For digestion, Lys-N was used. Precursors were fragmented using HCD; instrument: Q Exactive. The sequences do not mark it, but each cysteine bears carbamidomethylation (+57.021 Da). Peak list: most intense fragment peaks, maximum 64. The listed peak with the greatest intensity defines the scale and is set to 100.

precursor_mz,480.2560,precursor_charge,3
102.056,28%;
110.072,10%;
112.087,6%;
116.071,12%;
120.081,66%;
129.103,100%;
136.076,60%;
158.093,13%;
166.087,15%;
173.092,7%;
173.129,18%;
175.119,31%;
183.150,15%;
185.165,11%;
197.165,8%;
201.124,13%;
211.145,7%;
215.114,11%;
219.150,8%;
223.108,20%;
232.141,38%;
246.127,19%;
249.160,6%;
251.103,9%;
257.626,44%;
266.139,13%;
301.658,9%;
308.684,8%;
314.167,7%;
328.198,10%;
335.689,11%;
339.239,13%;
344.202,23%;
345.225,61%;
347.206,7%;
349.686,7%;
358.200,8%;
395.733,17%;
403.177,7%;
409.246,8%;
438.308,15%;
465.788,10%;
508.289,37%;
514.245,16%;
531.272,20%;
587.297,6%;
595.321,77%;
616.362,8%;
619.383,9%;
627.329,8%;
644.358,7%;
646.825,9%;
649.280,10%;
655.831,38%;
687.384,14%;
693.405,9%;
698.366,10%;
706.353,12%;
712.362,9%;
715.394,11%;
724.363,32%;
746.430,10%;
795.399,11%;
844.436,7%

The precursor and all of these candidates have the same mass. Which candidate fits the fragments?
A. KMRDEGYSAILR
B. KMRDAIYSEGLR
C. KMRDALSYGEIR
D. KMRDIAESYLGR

D (KMRDIAESYLGR). The matched b and y ions number 4 for A, 9 for B, 8 for C and 14 for D.

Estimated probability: 99%
Fragment annotation: 595.321 y5; 345.225 y3; 136.076 imm. Y; 257.626 b4-NH3 2+; 655.831 y11 2+; 232.141 y2; 508.289 y4; 724.363 y6; 175.119 y1; 102.056 imm. E; 531.272 b4; 223.108 internal SY-CO; 514.245 b4-NH3; 158.093 y1-NH3; 266.139 b4 2+; 706.353 y6-H2O; 215.114 y2-NH3; 715.394 b6; 795.399 y7; 328.198 y3-NH3; 698.366 b6-NH3; 646.825 y11-H2O 2+; 251.103 internal SY; 627.329 b5-NH3; 358.200 b6 2+; 616.362 a5; 403.177 internal MRD; 349.686 b6-NH3 2+; 644.358 b5; 844.436 b7; 314.167 b5-NH3 2+; 112.087 imm. R-NH3